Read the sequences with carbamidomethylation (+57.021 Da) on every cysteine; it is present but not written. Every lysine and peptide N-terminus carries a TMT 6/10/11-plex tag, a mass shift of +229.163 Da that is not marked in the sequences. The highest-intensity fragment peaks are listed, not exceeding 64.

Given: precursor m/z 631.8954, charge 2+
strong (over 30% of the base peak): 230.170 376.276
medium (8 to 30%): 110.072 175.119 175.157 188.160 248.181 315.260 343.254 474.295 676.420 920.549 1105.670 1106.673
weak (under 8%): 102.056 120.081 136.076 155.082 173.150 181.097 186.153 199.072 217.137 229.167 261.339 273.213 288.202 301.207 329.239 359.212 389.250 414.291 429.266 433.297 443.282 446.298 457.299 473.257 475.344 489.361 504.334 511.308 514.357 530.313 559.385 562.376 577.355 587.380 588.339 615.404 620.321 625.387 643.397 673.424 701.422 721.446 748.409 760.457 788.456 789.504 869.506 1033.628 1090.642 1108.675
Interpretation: LMINSVK
How sure: 99%
PTMs: only the fixed ones
Formula: C51[13C]8H105N11[15N]2O14S
Intensity explained: 58%
Bonds covered: 6 of 6
Organism: Danio rerio
Precursor neutral mass: 1261.776 Da
Stretches of unproven order: none
Fragment annotation:
230.170  intact tag
315.260  a1
343.254  b1
376.276  y1
446.298  a2
474.295  b2
475.344  y2
559.385  a3
562.376  y3
587.380  b3
673.424  a4
676.420  y4
701.422  b4
760.457  a5
788.456  b5
789.504  y5
869.506  b6-18
920.549  y6

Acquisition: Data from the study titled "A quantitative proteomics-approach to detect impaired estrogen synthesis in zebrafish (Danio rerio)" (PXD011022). Organism of origin: Danio rerio. Tissue homogenized in urea/thiourea/CHAPS/TEAB; TCEP reduction, iodoacetamide alkylation, overnight trypsin digestion; TMT-6plex labelling and pooling; nanoLC gradient 5–95% acetonitrile, data-dependent acquisition on Q Exactive. The sample: material: testis; time: 21 days exposure. The digesting enzyme was trypsin. Source instrument: Q Exactive.